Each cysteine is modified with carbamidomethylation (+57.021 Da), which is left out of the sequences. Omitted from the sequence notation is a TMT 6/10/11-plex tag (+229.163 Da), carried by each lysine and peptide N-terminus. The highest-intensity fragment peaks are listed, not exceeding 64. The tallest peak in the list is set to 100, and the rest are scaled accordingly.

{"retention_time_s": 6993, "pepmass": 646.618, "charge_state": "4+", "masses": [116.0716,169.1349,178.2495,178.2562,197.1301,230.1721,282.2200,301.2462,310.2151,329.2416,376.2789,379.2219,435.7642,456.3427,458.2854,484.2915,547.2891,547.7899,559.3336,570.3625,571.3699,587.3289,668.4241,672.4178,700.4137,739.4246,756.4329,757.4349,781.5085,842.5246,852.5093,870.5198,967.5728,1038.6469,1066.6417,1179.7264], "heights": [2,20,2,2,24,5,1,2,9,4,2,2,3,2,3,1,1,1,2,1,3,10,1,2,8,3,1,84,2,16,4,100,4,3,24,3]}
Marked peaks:
ion	m/z
tag ion	230.1721
a1	301.2462
b1	329.2416
y1	376.2789
y3	570.3625
b3	571.3699
b4	668.4241
b5	781.5085
Proposed sequence: VLEPLPNAM[+15.9949]FLVELSN[+0.9840]GHK (0.45); else VLEPLPN[+0.9840]AM[+15.9949]FLVELSNGHK (0.10); else VLEPLP[+15.9949]NAMFLVELSN[+0.9840]GHK (0.05)
The site of the modification is ambiguous.
Neutral mass: 2582.443 Da

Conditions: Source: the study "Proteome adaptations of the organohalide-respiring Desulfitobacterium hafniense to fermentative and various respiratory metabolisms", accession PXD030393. The sample was obtained from Desulfitobacterium hafniense DCB-2. Sample conditions: strain: DCB-2; material: cells; extract: OFF-Gel peptide fraction; fraction: 02. Enzyme: trypsin. Spectra were recorded on Orbitrap Fusion Lumos using HCD fragmentation.